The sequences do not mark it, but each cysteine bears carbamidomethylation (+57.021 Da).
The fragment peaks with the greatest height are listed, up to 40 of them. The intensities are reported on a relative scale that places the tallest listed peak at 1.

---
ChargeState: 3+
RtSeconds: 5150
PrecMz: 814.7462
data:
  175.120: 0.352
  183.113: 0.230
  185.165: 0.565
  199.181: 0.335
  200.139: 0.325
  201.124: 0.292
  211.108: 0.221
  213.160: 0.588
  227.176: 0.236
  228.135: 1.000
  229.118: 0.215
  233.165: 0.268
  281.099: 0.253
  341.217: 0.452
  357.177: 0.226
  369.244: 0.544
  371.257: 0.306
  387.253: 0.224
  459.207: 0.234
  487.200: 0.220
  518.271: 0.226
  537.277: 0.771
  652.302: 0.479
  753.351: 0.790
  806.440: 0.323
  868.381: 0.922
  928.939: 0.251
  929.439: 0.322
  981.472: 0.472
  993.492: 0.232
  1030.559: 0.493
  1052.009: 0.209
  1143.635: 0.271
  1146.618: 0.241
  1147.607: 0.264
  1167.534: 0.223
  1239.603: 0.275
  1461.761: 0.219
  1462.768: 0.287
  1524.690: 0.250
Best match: INLIDIHVDLEGELDTDGFTGR, very strong, 99%
Modified residues: none
Formula: C106H168N28O38
Calculated monoisotopic mass: 2441.2074 Da
Cleavages seen: 10 of 21
Source protein: OsmC family peroxiredoxin (GPY51_04025, A0A6L9JJH6)
Taxon: Photorhabdus laumondii
Residues whose order the peaks leave open: I1-N2, I4-V8, D9-E11, G12-E13, G18-G21
Assigned peaks:
y1	175.120
internal LI-CO	199.181
a2	200.139
internal ID-CO	201.124
b2-NH3	211.108
internal LI	227.176
b2	228.135
internal ID	229.118
b3	341.217
internal ELDT	459.207
y5	537.277
y6	652.302
y7	753.351
y8	868.381
y17-NH3++	928.939
y17-NH3++ 13C	929.439
y9	981.472
y11	1167.534
b13	1461.761
b13 13C	1462.768
y14	1524.690

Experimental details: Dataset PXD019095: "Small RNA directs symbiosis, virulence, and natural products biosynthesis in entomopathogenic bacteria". In terms of species, the sample is from Photorhabdus laumondii. Digest: trypsin. The instrument used was Q Exactive.